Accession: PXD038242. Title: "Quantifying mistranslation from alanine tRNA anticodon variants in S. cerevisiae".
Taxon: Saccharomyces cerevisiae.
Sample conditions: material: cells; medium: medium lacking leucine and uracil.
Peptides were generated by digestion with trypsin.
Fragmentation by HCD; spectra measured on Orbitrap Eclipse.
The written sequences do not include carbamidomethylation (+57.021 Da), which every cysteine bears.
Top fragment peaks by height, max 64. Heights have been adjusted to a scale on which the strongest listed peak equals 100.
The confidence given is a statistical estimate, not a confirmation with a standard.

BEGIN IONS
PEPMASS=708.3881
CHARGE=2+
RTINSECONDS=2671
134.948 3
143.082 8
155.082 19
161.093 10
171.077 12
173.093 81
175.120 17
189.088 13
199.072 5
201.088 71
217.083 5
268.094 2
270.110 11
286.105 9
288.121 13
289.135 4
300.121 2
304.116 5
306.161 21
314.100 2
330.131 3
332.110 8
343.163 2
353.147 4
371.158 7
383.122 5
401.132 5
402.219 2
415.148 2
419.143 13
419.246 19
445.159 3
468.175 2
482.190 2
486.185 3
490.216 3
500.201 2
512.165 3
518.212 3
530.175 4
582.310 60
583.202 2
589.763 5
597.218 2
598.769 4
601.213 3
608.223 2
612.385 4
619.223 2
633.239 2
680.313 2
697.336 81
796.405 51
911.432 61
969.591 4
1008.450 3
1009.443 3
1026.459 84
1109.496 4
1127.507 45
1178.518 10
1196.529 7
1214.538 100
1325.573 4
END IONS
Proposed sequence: unidentified